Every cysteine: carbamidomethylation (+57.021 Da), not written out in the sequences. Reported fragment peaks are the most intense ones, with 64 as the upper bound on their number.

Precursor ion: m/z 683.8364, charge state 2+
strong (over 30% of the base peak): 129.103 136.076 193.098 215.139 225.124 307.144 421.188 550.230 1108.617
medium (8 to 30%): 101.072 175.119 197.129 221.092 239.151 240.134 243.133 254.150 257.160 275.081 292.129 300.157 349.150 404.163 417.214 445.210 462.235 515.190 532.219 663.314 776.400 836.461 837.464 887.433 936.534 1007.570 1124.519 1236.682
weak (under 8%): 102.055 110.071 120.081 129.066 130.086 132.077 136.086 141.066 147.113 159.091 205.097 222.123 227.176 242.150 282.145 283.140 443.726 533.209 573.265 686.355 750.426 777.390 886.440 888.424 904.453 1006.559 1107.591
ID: ELGYQLIENCK [almost certain]
Formula: C59H95N15O20S; Intensity explained: 69%; From protein: Fatty acid synthase subunit alpha (cel-1, V5IMT9); Residues the ladder does not order: E1-L2
Fragment assignments: 147.113 = y1; 307.144 = y2; 421.188 = y3; 550.230 = y4; 663.314 = y5; 776.400 = y6; 904.453 = y7; 243.133 = b2; 300.157 = b3; 129.103 = y1-H2O; 130.086 = y1-NH3; 404.163 = y3-NH3; 532.219 = y4-H2O; 533.209 = y4-NH3; 886.440 = y7-H2O; 887.433 = y7-NH3; 443.726 = y7-H2O++; 225.124 = b2-H2O; 282.145 = b3-H2O; 445.210 = b4-H2O; 573.265 = b5-H2O; 686.355 = b6-H2O; 102.055 = a1; 215.139 = a2; 193.098 = int GY-CO; 221.092 = int GY; 227.176 = int LI; 242.150 = int QL; 275.081 = int NC; 292.129 = int YQ; 349.150 = int GYQ; 462.235 = int LGYQ; 101.072 = Q immonium; 136.076 = Y immonium

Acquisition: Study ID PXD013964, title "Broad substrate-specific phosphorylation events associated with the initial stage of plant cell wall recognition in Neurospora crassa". Species sampled: Neurospora crassa. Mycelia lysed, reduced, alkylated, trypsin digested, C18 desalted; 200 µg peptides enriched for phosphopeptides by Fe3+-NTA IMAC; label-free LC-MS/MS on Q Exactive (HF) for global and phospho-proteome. Recorded for this sample: strain: FGSC 2489; genotype: wild type; medium: Vogel's salts, pre-grown on 2% sucrose; treatment: D-galacturonic acid + L-rhamnose; dose: 1 mM each; time: 2 minute. Proteins were cut into peptides with trypsin.